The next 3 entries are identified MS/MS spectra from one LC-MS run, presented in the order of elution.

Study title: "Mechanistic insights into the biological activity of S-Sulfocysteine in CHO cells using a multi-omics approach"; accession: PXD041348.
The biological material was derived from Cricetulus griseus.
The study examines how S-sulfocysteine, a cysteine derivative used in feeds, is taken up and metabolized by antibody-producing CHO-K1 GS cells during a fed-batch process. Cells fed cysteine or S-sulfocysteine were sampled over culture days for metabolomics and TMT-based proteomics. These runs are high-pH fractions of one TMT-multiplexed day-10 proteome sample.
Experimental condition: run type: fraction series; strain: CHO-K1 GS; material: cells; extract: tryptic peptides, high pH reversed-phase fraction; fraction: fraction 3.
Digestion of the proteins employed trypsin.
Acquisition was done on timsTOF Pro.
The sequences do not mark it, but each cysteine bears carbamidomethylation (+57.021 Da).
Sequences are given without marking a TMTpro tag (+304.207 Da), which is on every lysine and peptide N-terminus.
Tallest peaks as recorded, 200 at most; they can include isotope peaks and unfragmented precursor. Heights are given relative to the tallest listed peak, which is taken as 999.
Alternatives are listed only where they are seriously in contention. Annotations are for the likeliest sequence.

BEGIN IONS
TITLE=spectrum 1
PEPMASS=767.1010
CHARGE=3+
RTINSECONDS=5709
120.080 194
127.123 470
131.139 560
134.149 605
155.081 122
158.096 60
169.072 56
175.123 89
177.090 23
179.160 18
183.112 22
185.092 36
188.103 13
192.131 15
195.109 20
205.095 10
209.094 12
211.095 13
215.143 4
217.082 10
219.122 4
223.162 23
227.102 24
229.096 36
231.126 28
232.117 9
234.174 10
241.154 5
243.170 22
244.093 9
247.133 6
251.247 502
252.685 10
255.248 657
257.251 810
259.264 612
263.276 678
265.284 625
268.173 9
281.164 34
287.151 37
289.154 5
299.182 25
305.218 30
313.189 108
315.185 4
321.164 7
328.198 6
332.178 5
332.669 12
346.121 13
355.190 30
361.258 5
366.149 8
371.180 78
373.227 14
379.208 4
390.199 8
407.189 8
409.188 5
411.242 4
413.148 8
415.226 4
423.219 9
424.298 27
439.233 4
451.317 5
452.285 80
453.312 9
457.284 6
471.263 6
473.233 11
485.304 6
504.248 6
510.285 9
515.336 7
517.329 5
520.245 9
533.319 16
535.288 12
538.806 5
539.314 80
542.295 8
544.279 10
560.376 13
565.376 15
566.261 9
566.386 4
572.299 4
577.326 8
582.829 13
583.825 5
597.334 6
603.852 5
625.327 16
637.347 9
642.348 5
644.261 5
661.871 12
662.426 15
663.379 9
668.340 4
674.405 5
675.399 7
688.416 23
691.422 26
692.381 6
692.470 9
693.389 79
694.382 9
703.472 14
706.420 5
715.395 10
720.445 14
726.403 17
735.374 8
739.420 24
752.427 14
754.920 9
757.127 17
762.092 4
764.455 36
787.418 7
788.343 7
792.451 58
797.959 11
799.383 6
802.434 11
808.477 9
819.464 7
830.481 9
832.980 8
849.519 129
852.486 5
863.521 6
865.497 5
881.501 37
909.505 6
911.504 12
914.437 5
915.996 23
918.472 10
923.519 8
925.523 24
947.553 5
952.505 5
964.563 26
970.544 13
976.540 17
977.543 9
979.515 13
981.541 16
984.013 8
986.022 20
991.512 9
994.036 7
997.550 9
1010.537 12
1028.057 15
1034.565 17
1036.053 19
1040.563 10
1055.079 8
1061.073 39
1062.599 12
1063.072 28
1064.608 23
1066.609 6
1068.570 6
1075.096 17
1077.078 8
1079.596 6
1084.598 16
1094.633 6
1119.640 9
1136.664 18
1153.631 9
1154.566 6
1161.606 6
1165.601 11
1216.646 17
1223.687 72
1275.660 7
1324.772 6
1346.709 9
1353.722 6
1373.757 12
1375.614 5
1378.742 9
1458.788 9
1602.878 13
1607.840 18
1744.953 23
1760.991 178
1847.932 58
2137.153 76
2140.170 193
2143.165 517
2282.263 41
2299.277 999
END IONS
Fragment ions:
ion	m/z
y5+	964.563
y6++ +T	533.319
y7+ +A	1136.664
y8+ +S	1223.687
y9++ +V	661.871
y14+	1760.991
b1+ +F	452.285
b2+ +S	539.314
b4+ +PG	693.389
b5+ +V	792.451
b15++	1063.072
y3-NH3+	703.472
y5-NH3+	947.553
y7-NH3+	1119.640
y15-NH3++	915.996
b10-H2O+	1216.646
prec+	2299.277
imm F	120.080
tag reporter	127.123
tag reporter	131.139
tag reporter	134.149
Possible peptides:
1) FSPGVGQVSATDEIKR (confidence 0.90)
Formula: C89[13C]14H169N23[15N]4O31 | Explained intensity: 33%

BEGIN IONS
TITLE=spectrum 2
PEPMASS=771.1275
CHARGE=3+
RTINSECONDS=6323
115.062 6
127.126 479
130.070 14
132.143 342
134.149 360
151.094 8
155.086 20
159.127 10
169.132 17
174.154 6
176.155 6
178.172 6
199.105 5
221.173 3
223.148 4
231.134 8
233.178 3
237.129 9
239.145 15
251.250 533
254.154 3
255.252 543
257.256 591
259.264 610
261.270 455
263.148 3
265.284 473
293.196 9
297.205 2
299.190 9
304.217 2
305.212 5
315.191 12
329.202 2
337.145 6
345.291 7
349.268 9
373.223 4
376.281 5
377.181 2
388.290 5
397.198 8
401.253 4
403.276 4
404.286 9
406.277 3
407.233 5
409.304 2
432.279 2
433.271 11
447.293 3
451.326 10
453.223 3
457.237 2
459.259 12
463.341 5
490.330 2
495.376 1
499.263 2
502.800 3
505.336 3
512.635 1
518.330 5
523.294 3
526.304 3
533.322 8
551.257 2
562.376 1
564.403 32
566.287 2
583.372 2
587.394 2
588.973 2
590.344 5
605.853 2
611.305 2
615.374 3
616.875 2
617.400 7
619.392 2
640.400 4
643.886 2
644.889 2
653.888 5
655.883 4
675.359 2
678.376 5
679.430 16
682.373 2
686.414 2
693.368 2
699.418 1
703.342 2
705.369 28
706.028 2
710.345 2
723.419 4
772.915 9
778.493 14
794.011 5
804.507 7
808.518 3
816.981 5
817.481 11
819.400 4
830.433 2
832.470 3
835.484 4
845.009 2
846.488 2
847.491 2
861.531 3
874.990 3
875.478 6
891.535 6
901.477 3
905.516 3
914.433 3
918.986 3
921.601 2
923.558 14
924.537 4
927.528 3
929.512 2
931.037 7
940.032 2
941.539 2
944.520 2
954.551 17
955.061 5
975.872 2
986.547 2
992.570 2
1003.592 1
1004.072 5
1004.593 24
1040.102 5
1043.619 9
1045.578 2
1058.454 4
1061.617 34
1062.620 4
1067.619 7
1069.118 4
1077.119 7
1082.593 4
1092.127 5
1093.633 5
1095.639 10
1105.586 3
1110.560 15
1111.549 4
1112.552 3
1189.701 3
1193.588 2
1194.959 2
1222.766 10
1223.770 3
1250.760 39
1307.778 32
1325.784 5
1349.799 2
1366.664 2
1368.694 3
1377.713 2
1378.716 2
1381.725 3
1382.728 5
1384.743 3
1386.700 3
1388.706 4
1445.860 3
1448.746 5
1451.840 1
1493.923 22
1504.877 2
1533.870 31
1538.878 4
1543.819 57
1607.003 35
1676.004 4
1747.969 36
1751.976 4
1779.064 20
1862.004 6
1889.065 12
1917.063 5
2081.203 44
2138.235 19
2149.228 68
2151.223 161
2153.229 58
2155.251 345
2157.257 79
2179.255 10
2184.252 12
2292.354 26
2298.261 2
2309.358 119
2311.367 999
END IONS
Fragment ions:
ion	m/z
y1+ +K	451.326
y2+ +I	564.403
y3+ +D	679.430
y4+ +V	778.493
y6+ +PE	1004.593
y6++	502.800
y7+ +G	1061.617
y8+ +K	1493.923
y9+ +L	1607.003
y11+ +GD	1779.064
y12++ +E	954.551
b1+ +V	404.286
b2+ +E	533.322
b3+ +G	590.344
b4+ +D	705.369
b6+ +LK	1250.760
b7+ +G	1307.778
b9+ +PE	1533.870
b10++ +V	816.981
b11+ +D	1747.969
b12++ +I	931.037
b6-H2O++	616.875
a2+	505.336
a6+	1222.766
prec+	2311.367
intact tag	305.212
tag reporter	127.126
tag reporter	132.143
tag reporter	134.149
y12++ iso1	955.061
y7+ iso1	1062.620
a6+ iso1	1223.770
Possible peptides:
1) VEGDLKGPEVDIK (confidence 0.90)
Formula: C85[13C]21H178N18[15N]6O31 | Explained intensity: 35%
Probably co-isolated: QPVGFVSFDSR, charge 2, m/z 771.91; its peaks: b4+ 686.414, y6+ 710.345, y8+ 914.433, y10+ 1110.560

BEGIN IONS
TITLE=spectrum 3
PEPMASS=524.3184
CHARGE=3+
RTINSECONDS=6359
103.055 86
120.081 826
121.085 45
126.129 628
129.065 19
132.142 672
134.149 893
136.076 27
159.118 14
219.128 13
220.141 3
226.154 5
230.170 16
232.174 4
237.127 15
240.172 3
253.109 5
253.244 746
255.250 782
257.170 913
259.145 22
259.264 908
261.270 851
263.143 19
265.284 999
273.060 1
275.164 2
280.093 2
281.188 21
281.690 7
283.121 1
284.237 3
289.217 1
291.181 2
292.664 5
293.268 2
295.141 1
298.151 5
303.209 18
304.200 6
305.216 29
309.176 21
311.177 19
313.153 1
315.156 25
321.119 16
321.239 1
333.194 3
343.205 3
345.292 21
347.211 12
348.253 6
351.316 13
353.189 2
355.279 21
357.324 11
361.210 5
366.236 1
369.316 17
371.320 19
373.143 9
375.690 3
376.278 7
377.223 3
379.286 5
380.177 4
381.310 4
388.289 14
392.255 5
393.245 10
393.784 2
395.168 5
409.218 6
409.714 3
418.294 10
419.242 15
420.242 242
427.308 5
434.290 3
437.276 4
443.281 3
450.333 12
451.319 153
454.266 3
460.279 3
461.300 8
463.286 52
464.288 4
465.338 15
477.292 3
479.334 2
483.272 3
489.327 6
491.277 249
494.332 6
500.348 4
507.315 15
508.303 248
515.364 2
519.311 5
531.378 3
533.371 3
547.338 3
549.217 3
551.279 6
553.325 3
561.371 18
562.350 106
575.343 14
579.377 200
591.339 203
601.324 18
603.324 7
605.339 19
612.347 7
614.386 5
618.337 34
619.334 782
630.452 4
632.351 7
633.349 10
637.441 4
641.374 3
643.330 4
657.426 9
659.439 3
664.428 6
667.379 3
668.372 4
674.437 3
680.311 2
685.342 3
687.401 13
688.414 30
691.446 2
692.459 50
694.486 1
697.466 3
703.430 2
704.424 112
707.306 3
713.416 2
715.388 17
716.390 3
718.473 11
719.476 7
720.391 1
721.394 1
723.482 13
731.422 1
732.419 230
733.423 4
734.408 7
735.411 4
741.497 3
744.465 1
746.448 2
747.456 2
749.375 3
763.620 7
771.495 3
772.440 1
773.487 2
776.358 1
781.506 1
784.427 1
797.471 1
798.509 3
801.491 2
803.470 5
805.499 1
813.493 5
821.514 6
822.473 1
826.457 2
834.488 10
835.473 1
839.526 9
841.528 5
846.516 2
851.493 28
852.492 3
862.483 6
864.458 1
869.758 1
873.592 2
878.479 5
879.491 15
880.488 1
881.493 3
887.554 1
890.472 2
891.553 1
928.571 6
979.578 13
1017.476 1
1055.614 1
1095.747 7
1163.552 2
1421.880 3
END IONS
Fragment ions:
ion	m/z
y1+ +K	451.319
y2+ +Q	579.377
y3+ +I	692.459
y4+ +F	839.526
b1+ +D	420.242
b2+ +A	491.277
b3+ +Q	619.334
b4+ +L	732.419
b5+ +F	879.491
y1-NH3+	434.290
y2-NH3+	562.350
y4-H2O+	821.514
b3-H2O+	601.324
b4-NH3+	715.388
a2+	463.286
a3+	591.339
a4+	704.424
a5+	851.493
imm F	120.081
intact tag	305.216
tag reporter	126.129
tag reporter	132.142
tag reporter	134.149
imm F iso1	121.085
a2+ iso1	464.288
b4-NH3+ iso1	716.390
b4+ iso1	733.423
a5+ iso1	852.492
b5+ iso1	880.488
Possible peptides:
1) DAQLFIQK (confidence 0.99)
Formula: C60[13C]14H121N13[15N]4O19 | Explained intensity: 46%